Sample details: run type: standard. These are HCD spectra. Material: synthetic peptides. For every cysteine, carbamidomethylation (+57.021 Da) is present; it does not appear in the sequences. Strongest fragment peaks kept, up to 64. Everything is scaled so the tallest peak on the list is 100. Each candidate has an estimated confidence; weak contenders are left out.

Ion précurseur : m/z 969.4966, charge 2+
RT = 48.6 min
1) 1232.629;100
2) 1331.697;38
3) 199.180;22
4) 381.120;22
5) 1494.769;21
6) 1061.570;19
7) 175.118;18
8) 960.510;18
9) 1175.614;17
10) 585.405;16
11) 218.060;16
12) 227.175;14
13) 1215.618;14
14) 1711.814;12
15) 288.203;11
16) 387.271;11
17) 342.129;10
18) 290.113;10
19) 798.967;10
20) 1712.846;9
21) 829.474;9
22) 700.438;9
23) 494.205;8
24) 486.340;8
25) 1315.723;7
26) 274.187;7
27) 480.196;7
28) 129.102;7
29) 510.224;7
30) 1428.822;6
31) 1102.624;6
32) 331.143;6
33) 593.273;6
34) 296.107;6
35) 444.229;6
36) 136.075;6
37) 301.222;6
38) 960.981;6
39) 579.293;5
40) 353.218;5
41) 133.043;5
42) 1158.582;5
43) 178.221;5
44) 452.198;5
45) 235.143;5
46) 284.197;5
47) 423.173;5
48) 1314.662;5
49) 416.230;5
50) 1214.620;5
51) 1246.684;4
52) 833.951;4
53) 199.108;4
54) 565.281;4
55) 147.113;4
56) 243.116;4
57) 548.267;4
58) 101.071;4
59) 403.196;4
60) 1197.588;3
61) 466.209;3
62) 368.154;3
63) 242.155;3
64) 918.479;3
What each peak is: 175.12 -> y1 +R, 274.19 -> y2 +V, 387.27 -> y3 +L, 486.34 -> y4 +V, 585.41 -> y5 +V, 700.44 -> y6 +D, 829.47 -> y7 +E, 960.51 -> y8 +M, 1061.57 -> y9 +T, 1175.61 -> y10 +N, 1232.63 -> y11 +G, 1331.70 -> y12 +V, 1494.77 -> y13 +Y, 1711.81 -> y15 +GC, 227.18 -> b2 +LI, 284.20 -> b3 +G, 444.23 -> b4 +C, 1158.58 -> y10-NH3, 579.29 -> y10-H2O^2, 1214.62 -> y11-H2O, 1215.62 -> y11-NH3, 1314.66 -> y12-NH3, 199.18 -> a2, 416.23 -> a4, 960.98 -> precursor-NH3^2, 218.06 -> internal GC, 331.14 -> internal IGC, 381.12 -> internal GCY, 494.21 -> internal IGCY, 133.04 -> immonium C(cam), 136.08 -> immonium Y
Leading candidate: LIGCYVGNTMEDVVLVR [0.99]
Chemical formula: C84H140N22O26S2; Calculated monoisotopic mass: 1936.9751 Da; Precursor mass error: +1.9 ppm; Intensity explained: 71%; Neutral mass: 1936.979 Da